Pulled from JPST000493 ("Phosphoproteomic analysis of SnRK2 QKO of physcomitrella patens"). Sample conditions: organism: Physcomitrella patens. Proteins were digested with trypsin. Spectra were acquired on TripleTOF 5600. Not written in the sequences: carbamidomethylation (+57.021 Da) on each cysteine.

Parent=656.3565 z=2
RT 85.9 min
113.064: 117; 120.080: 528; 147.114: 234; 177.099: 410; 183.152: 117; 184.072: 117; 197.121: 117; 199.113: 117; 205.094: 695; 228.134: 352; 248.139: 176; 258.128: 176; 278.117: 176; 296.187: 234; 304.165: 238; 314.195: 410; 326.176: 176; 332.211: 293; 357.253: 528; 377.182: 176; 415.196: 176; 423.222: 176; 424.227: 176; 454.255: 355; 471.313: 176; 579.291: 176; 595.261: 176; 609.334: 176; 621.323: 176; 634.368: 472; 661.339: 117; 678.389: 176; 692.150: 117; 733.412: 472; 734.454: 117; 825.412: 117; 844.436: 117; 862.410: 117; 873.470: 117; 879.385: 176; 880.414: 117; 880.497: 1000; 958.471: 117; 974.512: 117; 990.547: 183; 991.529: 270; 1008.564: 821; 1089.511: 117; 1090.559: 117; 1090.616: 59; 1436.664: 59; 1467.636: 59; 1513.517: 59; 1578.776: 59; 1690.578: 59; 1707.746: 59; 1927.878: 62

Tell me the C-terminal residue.
It is lysine (K).

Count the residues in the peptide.
11 residues.

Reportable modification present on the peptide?
No, nothing to report.

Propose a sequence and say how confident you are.
GFVQFVYNPIK
Conf.: 99%
Close rivals: none found

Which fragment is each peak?
120.080 is imm F; 147.114 is y1; 205.094 is b2; 228.134 is int(VQ); 278.117 is int(YN); 304.165 is b3; 357.253 is y3; 377.182 is int(VYN); 415.196 is b4-NH3; 579.291 is b5; 634.368 is y5; 661.339 is b6-NH3; 733.412 is y6; 880.497 is y7; 991.529 is y8-NH3; 1008.564 is y8